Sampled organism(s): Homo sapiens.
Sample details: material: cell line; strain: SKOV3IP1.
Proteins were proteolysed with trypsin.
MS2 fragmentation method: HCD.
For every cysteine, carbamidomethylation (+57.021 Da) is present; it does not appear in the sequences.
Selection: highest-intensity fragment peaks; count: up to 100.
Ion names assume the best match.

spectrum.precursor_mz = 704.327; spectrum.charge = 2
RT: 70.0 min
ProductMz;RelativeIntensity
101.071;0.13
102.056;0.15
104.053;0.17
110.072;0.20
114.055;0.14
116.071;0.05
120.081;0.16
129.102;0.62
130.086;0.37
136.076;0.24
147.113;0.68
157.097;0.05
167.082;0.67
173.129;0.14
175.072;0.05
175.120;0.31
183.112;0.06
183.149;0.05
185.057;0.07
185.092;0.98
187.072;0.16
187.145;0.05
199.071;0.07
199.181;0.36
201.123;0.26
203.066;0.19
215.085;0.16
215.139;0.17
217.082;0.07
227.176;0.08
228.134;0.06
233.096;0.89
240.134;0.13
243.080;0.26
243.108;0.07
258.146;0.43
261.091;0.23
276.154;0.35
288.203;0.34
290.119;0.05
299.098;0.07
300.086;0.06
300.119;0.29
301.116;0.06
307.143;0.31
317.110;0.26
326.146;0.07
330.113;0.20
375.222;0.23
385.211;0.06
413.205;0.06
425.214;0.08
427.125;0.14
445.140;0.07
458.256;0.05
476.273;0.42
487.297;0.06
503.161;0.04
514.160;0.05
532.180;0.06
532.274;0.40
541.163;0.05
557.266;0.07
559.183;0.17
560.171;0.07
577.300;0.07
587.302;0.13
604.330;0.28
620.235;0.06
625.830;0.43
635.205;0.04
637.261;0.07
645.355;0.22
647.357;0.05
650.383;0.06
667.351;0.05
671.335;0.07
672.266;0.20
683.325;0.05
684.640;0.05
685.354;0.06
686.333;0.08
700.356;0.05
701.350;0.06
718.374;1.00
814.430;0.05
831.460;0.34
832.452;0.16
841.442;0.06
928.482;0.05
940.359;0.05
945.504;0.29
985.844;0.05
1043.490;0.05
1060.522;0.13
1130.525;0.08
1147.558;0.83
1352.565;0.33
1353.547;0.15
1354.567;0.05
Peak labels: 147.113 -> y1 +K, 276.154 -> y2 +E, 375.222 -> y3 +V, 476.273 -> y4 +T, 604.330 -> y5 +Q, 718.374 -> y6 +N, 831.460 -> y7 +L, 945.504 -> y8 +N, 1060.522 -> y9 +D, 1147.558 -> y10 +S, 261.091 -> b2 +EM, 129.102 -> y1-H2O, 130.086 -> y1-NH3, 258.146 -> y2-H2O, 458.256 -> y4-H2O, 587.302 -> y5-NH3, 700.356 -> y6-H2O, 701.350 -> y6-NH3, 814.430 -> y7-NH3, 928.482 -> y8-NH3, 1043.490 -> y9-NH3, 1130.525 -> y10-NH3, 243.080 -> b2-H2O, 330.113 -> b3-H2O, 445.140 -> b4-H2O, 559.183 -> b5-H2O, 560.171 -> b5-NH3, 672.266 -> b6-H2O, 102.056 -> a1, 233.096 -> a2, 173.129 -> int. TV-CO, 175.072 -> int. SD-CO, 183.112 -> int. TV-H2O, 185.057 -> int. SD-H2O, 201.123 -> int. TV, 203.066 -> int. SD, 228.134 -> int. NL, 243.108 -> int. NQ, 299.098 -> int. SDN-H2O, 317.110 -> int. SDN, 101.071 -> imm. Q, 104.053 -> imm. M
Sequences that fit:
  EMSDNLNQTVEK (0.99)
Modifications: none
Chemical formula: C56H94N16O24S
Calculated monoisotopic mass: 1406.6348 Da
Bonds covered: 10 of 11
Protein match: Tudor domain-containing protein 7 (TDRD7, Q8NHU6)
Protein's organism: Homo sapiens
Measured neutral mass: 1406.639 Da